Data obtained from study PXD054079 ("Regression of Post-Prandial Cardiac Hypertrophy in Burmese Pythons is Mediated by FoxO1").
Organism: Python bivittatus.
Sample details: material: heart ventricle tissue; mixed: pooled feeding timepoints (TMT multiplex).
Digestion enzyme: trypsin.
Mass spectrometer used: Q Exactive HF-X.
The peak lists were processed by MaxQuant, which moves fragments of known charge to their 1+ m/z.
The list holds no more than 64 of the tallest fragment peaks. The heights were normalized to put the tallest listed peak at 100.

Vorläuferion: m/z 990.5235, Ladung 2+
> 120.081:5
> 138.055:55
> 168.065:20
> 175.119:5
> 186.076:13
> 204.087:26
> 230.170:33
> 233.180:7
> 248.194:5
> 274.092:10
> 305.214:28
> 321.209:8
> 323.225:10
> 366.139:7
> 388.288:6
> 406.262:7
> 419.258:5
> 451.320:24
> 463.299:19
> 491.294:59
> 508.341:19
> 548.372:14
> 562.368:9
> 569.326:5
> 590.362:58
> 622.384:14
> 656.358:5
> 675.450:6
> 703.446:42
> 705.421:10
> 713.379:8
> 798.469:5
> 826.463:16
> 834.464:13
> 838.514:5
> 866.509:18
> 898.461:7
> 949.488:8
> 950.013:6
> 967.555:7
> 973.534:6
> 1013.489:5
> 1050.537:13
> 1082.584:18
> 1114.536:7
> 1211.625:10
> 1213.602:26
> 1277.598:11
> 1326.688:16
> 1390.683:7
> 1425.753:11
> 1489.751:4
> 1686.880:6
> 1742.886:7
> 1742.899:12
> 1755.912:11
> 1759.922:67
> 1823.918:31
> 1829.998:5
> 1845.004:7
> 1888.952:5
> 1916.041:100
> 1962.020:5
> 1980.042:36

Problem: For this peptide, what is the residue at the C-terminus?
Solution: Lysine, symbol K.

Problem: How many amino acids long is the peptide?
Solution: 11 amino acid residues.

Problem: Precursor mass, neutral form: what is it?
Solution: Take the m/z, subtract 1.00728, multiply what remains by 2, and you get 1979.032 Da.

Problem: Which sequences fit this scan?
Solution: [TMTpro]-WVIYTDEM[Oxidation]NGK[TMTpro] (prob. 99%)

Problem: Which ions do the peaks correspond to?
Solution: 305.21 [tag ion], 451.32 [y_1], 463.30 [a_1], 491.29 [b_1], 508.34 [y_2], 562.37 [a_2], 590.36 [b_2], 622.38 [y_3], 675.45 [a_3], 703.45 [b_3], 705.42 [y_4-CH4SO], 834.46 [y_5-CH4SO], 838.51 [a_4], 866.51 [b_4], 898.46 [y_5], 949.49 [y_6-CH4SO], 967.56 [b_5], 1013.49 [y_6], 1050.54 [y_7-CH4SO], 1082.58 [b_6], 1114.54 [y_7], 1211.63 [b_7], 1213.60 [y_8-CH4SO], 1277.60 [y_8], 1326.69 [y_9-CH4SO], 1390.68 [y_9], 1425.75 [y_10-CH4SO], 1489.75 [y_10], 1980.04 [precursor]

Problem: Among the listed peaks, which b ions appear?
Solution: b1, b2, b3, b4, b5, b6 and b7.

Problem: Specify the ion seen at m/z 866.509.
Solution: The ion b_4 gives the peak at m/z 866.509; it corresponds to the first 4 residues (WVIY), charge 1+.

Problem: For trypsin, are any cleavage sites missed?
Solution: No.

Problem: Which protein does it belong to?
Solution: NADH dehydrogenase [ubiquinone] 1 alpha subcomplex subunit 12 (NDUFA12, A0A9F5MPC8), residues 62 to 72.